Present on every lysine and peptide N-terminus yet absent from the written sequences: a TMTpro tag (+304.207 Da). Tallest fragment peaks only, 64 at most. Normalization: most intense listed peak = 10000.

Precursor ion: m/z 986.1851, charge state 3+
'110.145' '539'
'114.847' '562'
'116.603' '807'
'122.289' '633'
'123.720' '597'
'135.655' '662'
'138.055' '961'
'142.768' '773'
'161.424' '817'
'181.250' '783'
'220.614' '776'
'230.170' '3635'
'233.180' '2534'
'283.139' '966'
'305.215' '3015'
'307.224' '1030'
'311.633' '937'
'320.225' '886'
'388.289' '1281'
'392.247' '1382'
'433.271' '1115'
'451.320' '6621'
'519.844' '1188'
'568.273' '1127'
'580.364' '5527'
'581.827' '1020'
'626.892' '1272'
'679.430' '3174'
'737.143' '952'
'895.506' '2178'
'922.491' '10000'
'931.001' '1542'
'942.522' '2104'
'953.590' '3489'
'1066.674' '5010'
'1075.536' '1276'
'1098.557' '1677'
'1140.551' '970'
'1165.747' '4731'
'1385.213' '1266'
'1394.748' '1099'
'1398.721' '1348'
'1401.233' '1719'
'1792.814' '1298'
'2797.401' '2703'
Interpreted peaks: whole tag 305.215, b(1) 392.247, y(1) 451.320, y(2) 580.364, b(6)++ 626.892, y(3) 679.430, y(5) 895.506, b(3) 953.590, b(4) 1066.674, b(5) 1165.747
Possible identities:
#1 SKELVSSSSSGSDSDSEVEK | 0.90
Elemental formula: C104[13C]21H209N25[15N]6O49
Calculated mass: 2955.5342 Da
Precursor mass error: -0.2 ppm
Cleavages seen: 9 of 19
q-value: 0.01
From protein: Activated RNA polymerase II transcriptional coactivator p15 (Sub1, P11031)
Position in protein: 4-23
Species: Mus musculus
Neutral mass: 2955.533 Da
Residues the ladder does not order: K2-E3, S7-D15, S16-E17

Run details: The sample was obtained from Mus musculus. The sample: strain: C57BL/6J; genotype: wild type; mixed in run: ages 6, 15, 24 and 30 months. Proteins were digested with trypsin. The instrument used was Orbitrap Fusion Lumos.